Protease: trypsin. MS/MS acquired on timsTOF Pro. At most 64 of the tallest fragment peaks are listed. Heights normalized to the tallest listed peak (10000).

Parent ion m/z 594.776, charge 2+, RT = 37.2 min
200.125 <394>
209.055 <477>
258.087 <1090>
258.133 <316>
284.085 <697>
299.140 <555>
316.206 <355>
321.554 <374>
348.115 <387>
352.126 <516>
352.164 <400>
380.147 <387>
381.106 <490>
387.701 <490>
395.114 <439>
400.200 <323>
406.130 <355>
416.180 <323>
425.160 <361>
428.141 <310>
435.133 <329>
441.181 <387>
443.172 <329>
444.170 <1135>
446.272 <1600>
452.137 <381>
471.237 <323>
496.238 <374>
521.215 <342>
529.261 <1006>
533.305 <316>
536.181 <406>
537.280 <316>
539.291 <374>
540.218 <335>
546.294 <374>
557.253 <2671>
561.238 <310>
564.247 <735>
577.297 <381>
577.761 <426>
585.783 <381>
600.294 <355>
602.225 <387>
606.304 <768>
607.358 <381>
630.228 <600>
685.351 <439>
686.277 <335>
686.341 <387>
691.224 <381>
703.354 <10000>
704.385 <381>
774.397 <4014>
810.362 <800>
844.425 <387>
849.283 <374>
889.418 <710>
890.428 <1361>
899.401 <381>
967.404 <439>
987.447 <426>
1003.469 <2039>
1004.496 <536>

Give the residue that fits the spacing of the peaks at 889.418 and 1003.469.
The separation is 114.051, consistent with asparagine (N) at residue mass 114.043.

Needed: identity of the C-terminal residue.
The residue is lysine (K).

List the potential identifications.
1. GQNDAPC[Carbamidomethyl]WLK (secure)

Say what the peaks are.
| m/z | ion |
|---|---|
| 446.272 | y3 |
| 606.304 | y4 |
| 703.354 | y5 |
| 774.397 | y6 |
| 387.701 | y6²⁺ |
| 889.418 | y7 |
| 1003.469 | y8 |
| 686.341 | y5-NH3 |
| 557.253 | y9-H2O²⁺ |
| 444.170 | int. PC[Carbamidomethyl]W |